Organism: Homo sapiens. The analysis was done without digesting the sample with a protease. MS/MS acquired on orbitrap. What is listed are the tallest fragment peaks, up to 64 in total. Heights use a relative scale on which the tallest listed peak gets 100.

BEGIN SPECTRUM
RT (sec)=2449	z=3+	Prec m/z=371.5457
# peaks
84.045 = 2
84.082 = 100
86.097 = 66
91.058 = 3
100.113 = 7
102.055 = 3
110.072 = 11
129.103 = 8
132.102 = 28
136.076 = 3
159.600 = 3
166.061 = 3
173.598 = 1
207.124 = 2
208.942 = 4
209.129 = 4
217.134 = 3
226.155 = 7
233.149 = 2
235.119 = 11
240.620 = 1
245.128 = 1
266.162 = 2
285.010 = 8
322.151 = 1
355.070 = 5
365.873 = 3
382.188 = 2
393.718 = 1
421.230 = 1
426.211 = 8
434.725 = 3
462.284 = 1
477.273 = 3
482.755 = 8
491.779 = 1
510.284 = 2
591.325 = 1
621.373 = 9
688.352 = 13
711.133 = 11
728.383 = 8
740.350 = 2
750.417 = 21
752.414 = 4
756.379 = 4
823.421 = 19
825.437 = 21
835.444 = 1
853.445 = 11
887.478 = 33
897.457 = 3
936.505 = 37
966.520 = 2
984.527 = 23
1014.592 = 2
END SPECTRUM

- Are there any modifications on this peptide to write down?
  Negative.

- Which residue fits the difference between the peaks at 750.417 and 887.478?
  Gap of 137.061 observed, consistent with residue mass 137.059 for histidine (H).

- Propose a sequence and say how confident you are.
  KPHEGRYIL
Chance of being right: 0.99

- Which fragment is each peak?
  Imm-K-NH3 (84.082), Imm-L/I (86.097), y7 (887.478), y1 (132.102), y8 (984.527), y6 (750.417), b6-NH3 (688.352), internal PH (235.119), Imm-H (110.072), y5 (621.373), b7-NH3(2+) (426.211), b8-NH3(2+) (482.755), b2 (226.155), b2-NH3 (209.129), Imm-E (102.055), precursor-NH3(3+) (365.873), Imm-Y (136.076), b7(2+) (434.725), internal PH-CO (207.124), y8-H2O (966.520), Imm-E-H2O (84.045), internal PHEGRY (740.350), b3-NH3(2+) (173.598)